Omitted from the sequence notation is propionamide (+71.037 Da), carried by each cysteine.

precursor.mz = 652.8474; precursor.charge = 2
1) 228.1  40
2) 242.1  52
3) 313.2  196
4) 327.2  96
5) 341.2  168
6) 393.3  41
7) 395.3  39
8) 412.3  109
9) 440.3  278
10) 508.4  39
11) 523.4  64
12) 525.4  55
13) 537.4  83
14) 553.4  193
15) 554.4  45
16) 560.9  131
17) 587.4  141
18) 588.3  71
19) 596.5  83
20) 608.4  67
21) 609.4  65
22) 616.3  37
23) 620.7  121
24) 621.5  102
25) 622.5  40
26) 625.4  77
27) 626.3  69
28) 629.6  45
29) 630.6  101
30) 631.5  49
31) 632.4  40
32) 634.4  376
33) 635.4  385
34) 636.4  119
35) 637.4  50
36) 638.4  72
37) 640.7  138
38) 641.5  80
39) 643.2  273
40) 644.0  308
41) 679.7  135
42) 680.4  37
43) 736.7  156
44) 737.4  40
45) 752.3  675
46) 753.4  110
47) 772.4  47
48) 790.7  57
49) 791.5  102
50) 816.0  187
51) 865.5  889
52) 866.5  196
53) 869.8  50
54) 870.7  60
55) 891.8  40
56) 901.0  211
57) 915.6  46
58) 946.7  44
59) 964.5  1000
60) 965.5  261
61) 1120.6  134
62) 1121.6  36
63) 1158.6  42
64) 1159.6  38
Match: IAGVVITNM[Oxidation]QDK - 99%
Mods: oxidation on M9
Formula: C55H97N15O19S
Precursor mass error: -0.3 ppm
Intensity explained: 58%
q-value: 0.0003
From protein: Succinyl-CoA:coenzyme A transferase (cat1, Q185L6)
Neutral mass: 1303.680 Da
Order not shown by the fragments: T7-N8, Q10-D11
Peak labels:
1) 228.1  40 = ?
2) 242.1  52 = b3
3) 313.2  196 = a4
4) 327.2  96 = ?
5) 341.2  168 = b4
6) 393.3  41 = ?
7) 395.3  39 = ?
8) 412.3  109 = a5
9) 440.3  278 = b5
10) 508.4  39 = ?
11) 523.4  64 = ?
12) 525.4  55 = a6
13) 537.4  83 = y4
14) 553.4  193 = b6
15) 554.4  45 = b6 M+1
16) 560.9  131 = y10++
17) 587.4  141 = y11-H2O++
18) 588.3  71 = ?
19) 596.5  83 = y11++
20) 608.4  67 = ?
21) 609.4  65 = ?
22) 616.3  37 = ?
23) 620.7  121 = ?
24) 621.5  102 = ?
25) 622.5  40 = ?
26) 625.4  77 = ?
27) 626.3  69 = ?
28) 629.6  45 = ?
29) 630.6  101 = ?
30) 631.5  49 = ?
31) 632.4  40 = ?
32) 634.4  376 = ?
33) 635.4  385 = ?
34) 636.4  119 = ?
35) 637.4  50 = ?
36) 638.4  72 = ?
37) 640.7  138 = ?
38) 641.5  80 = ?
39) 643.2  273 = ?
40) 644.0  308 = parent-H2O++
41) 679.7  135 = ?
42) 680.4  37 = ?
43) 736.7  156 = ?
44) 737.4  40 = ?
45) 752.3  675 = y6
46) 753.4  110 = y6 M+1
47) 772.4  47 = ?
48) 790.7  57 = ?
49) 791.5  102 = ?
50) 816.0  187 = ?
51) 865.5  889 = y7
52) 866.5  196 = y7 M+1
53) 869.8  50 = ?
54) 870.7  60 = ?
55) 891.8  40 = ?
56) 901.0  211 = ?
57) 915.6  46 = b9
58) 946.7  44 = ?
59) 964.5  1000 = y8
60) 965.5  261 = y8 M+1
61) 1120.6  134 = y10
62) 1121.6  36 = y10 M+1
63) 1158.6  42 = b11
64) 1159.6  38 = b11 M+1

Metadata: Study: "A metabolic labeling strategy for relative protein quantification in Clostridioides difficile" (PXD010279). The sample was taken from Clostridioides difficile 630. Sample conditions: strain: 630Δerm; material: cells; extract: cytosolic protein fraction; medium: brain heart infusion (BHI) complex medium; time: late exponential phase; internal standard: 15N-labelled cells grown on 15N-CDCM. enzyme=trypsin. These are CID spectra acquired on LTQ Orbitrap Velos. Fragment m/z values are accurate only to about 0.5.